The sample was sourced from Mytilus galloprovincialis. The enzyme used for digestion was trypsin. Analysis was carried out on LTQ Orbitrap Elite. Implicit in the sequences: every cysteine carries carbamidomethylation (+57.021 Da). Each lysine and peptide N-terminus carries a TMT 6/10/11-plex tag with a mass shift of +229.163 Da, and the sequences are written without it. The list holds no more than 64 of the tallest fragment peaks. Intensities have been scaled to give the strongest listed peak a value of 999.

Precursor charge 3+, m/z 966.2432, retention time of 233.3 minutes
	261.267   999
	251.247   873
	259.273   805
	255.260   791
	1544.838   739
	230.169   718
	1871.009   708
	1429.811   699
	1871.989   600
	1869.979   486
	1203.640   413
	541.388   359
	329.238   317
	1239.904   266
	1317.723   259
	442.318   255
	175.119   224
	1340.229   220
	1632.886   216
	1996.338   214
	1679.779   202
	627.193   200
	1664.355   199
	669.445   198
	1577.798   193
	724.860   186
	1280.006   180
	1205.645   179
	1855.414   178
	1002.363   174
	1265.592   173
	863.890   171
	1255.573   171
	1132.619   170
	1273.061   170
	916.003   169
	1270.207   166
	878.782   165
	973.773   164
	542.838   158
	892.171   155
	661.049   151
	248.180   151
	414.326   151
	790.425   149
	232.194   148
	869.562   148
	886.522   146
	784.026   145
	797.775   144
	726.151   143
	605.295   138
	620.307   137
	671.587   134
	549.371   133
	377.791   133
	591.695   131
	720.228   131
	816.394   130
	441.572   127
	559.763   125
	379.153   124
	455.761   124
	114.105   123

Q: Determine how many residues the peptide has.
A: 21 amino acid residues.

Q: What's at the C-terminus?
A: Residue: arginine (R).

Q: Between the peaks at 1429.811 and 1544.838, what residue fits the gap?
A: Observed difference: 115.027. Matching residue: aspartate (D). Residue mass: 115.027.

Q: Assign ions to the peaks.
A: [(1544.838, "y13"), (230.169, "intact tag"), (1871.009, "y16"), (1429.811, "y12"), (1203.640, "y10"), (541.388, "b3"), (329.238, "b1"), (442.318, "b2"), (175.119, "y1"), (669.445, "b4"), (1132.619, "y9"), (414.326, "a2")]

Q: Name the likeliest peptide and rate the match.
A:
  VIVQKPTQDIIAMEQLIVMLR (99%)

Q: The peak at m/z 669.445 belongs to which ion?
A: m/z 669.445 corresponds to b4, i.e. the first 4 residues (VIVQ), charge 1+.

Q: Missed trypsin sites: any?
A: It has none.

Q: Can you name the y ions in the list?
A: y1, y9, y10, y12, y13 and y16.

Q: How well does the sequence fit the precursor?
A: From the calculated m/z, 966.2426, an error of +0.6 ppm follows.